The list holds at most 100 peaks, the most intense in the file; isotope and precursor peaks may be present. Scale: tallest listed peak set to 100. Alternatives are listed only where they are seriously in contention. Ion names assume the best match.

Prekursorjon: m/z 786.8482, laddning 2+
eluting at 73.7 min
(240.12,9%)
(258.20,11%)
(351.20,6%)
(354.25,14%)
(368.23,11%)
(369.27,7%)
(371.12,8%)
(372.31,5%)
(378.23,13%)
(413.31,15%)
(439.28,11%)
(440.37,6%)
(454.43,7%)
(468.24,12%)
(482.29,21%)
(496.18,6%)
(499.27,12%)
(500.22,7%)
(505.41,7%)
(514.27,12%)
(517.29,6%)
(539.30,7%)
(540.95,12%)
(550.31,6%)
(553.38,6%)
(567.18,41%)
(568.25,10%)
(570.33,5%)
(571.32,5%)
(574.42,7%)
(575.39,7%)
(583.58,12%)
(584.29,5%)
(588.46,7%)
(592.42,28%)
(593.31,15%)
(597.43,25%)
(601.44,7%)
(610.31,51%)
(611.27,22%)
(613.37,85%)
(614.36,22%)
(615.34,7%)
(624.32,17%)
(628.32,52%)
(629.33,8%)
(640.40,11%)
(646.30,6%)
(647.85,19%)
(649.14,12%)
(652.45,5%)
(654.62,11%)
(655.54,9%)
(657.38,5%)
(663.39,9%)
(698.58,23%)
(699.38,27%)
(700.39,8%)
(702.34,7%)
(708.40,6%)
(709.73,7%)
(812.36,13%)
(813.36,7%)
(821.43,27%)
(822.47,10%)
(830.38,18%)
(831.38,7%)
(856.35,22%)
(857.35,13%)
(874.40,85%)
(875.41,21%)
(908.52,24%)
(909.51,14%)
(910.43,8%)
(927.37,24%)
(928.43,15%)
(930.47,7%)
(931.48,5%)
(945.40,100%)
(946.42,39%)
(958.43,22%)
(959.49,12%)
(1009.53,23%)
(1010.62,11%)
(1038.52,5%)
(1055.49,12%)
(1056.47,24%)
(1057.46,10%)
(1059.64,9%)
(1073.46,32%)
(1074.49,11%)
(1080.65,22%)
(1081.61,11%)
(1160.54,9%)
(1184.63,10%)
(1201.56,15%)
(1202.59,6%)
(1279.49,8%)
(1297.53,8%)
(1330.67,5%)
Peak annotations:
- 258.20: y_3-H2O
- 354.25: b_3-H2O
- 413.31: y_4
- 482.29: b_4-H2O
- 496.18: y_5-H2O
- 500.22: b_4
- 514.27: y_5
- 601.44: y_11^2+
- 610.31: b_5-H2O
- 628.32: y_6 or b_5
- 699.38: b_6
- 700.39: b_6 isotope
- 812.36: b_7-H2O
- 830.38: b_7
- 831.38: b_7 isotope
- 856.35: y_8-H2O
- 874.40: y_8
- 875.41: y_8 isotope
- 927.37: b_8-H2O or y_9-H2O
- 945.40: y_9
- 946.42: y_9 isotope
- 1055.49: y_10-H2O
- 1056.47: y_10-NH3
- 1057.46: y_10-NH3 isotope
- 1073.46: y_10
- 1074.49: y_10 isotope
- 1160.54: b_10
- 1201.56: y_11
- 1202.59: y_11 isotope
- 1279.49: b_11-H2O
- 1297.53: b_11
- 1330.67: y_12
Proposed sequence: ELEQQAMDNTHVGT
Assignment confidence: near certain, 99%
Mods: none
Elemental formula: C63H101N19O26S
Monoisotopic mass: 1571.6886 Da
Bond coverage: 9 of 13
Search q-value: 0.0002
Residues whose order the peaks leave open: E1-L2, D8-N9, V12-T14

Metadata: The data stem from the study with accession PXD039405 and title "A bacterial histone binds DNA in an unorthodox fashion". Sample details: organism: Bdellovibrio bacteriovorus; material: cells; extract: sucrose gradient top fraction (soluble cytosolic proteins); method: LTQ Orbitrap Velos, CID, 120 min stepped gradient. Enzyme used for proteolysis: trypsin. Fragmentation was done with CID. Fragments were measured at unit resolution, so match them within 0.5 m/z.